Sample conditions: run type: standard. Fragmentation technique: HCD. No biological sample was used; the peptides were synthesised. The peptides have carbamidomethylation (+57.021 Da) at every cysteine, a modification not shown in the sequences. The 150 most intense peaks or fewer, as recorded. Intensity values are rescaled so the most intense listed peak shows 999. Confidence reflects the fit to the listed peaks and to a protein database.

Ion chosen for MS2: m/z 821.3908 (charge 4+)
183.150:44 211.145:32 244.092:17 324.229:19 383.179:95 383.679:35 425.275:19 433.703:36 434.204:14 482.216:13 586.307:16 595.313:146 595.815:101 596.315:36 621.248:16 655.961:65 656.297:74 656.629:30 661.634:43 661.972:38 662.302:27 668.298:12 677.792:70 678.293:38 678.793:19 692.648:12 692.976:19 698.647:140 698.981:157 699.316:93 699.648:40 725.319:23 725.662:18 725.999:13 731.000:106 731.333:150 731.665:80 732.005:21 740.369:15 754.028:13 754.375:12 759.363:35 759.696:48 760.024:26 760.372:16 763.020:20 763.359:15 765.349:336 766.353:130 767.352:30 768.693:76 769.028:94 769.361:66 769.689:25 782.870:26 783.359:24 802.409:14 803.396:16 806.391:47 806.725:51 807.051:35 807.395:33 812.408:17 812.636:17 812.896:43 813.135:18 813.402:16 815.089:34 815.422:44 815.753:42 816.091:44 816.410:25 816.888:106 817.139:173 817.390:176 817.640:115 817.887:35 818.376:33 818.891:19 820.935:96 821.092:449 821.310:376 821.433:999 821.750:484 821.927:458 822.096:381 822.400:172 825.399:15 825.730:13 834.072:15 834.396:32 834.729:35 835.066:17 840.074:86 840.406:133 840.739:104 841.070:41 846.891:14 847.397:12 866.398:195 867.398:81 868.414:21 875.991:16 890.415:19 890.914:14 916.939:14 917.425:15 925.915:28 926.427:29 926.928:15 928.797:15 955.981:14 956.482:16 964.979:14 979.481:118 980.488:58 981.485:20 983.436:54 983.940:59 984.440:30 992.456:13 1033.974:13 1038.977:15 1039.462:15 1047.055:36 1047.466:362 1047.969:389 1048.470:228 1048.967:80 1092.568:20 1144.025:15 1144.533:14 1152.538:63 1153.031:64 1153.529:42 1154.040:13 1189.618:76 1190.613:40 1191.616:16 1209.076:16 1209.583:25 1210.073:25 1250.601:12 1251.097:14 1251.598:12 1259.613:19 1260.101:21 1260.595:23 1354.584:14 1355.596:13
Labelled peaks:
482.22	y3 +FCR
668.30	y4 +W
765.35	y5 +P
383.18	y5^2+
866.40	y6 +T
433.70	y6^2+
979.48	y7 +L
1092.57	y8 +L
1189.62	y9 +P
595.31	y9^2+
964.98	y17^2+
621.25	b10^2+
1354.58	b11 +I
677.79	b11^2+
782.87	b13^2+ +PI
818.38	b14^2+ +A
846.89	b15^2+ +G
890.42	b16^2+ +S
925.92	b17^2+ +A
983.44	b18^2+ +D
655.96	b18^3+
1047.47	b19^2+ +Q
698.65	b19^3+
731.00	b20^3+ +P
1152.54	b21^2+ +L
768.69	b21^3+
1209.08	b22^2+ +L
806.39	b22^3+
1259.61	b23^2+ +T
840.07	b23^3+
586.31	y9-H2O^2+
955.98	y17-H2O^2+
1144.03	b21-NH3^2+
1250.60	b23-H2O^2+
816.89	precursor-H2O^4+
817.14	precursor-NH3^4+
183.15	internal IP-CO
211.15	internal IP
244.09	internal DQ
324.23	internal IPI
425.28	internal PLLT
383.68	y5^2+ M+1
434.20	y6^2+ M+1
595.82	y9^2+ M+1
596.32	y9^2+ M+2
656.30	b18^3+ M+1
656.63	b18^3+ M+2
678.29	b11^2+ M+1
678.79	b11^2+ M+2
698.98	b19^3+ M+1
699.32	b19^3+ M+2
699.65	b19^3+ M+3
731.33	b20^3+ M+1
731.67	b20^3+ M+2
732.01	b20^3+ M+3
766.35	y5 M+1
767.35	y5 M+2
769.03	b21^3+ M+1
769.36	b21^3+ M+2
769.69	b21^3+ M+3
806.73	b22^3+ M+1
817.39	precursor-NH3^4+ M+1
817.64	precursor-NH3^4+ M+2
817.89	precursor-NH3^4+ M+3
840.41	b23^3+ M+1
840.74	b23^3+ M+2
841.07	b23^3+ M+3
847.40	b15^2+ M+1
867.40	y6 M+1
890.91	b16^2+ M+1
956.48	y17-H2O^2+ M+1
980.49	y7 M+1
981.49	y7 M+2
983.94	b18^2+ M+1
984.44	b18^2+ M+2
1047.97	b19^2+ M+1
1048.47	b19^2+ M+2
1048.97	b19^2+ M+3
1144.53	b21-NH3^2+ M+1
1153.03	b21^2+ M+1
1153.53	b21^2+ M+2
1154.04	b21^2+ M+3
1190.61	y9 M+1
1191.62	y9 M+2
1209.58	b22^2+ M+1
1251.10	b23-H2O^2+ M+1
1251.60	b23-H2O^2+ M+2
1355.60	b11 M+1
Leading candidate: CGLGYHQQCHIPIAGSADQPLLTPWFCR, 99%
Mods: only the fixed ones
Chemical formula: C145H216N42O40S3
Backbone bonds with an ion: 15 of 27
Precursor neutral mass: 3281.534 Da
Stretches of unproven order: C1-H10, P12-I13, F26-R28